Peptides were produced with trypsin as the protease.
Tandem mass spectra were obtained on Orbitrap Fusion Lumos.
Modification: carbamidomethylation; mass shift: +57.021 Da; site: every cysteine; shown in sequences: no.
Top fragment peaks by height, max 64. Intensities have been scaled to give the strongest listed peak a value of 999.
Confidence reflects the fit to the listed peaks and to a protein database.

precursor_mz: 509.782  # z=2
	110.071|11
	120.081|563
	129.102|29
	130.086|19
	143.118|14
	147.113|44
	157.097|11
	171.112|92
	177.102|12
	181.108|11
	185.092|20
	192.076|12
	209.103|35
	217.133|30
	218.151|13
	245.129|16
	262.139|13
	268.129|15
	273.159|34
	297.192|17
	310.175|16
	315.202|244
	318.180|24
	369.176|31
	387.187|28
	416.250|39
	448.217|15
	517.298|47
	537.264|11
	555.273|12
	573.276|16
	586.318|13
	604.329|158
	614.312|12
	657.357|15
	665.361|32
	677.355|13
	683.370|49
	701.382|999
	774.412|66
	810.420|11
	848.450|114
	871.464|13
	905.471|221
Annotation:
120.081  imm. F
129.102  y1-H2O
130.086  y1-NH3
143.118  a2
147.113  y1
157.097  PS-CO internal
171.112  b2
185.092  PS internal
217.133  FP-CO internal
218.151  y2
245.129  FP internal
297.192  y3-H2O
315.202  y3
318.180  b3
387.187  PSTT internal
416.250  y4
517.298  y5
555.273  PSTTPA internal
586.318  y6-H2O
604.329  y6
683.370  y7-H2O
701.382  y7
848.450  y8
905.471  y9
Match: IGFPSTTPAK
Probability: 0.99
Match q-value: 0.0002; Precursor neutral mass: 1017.549 Da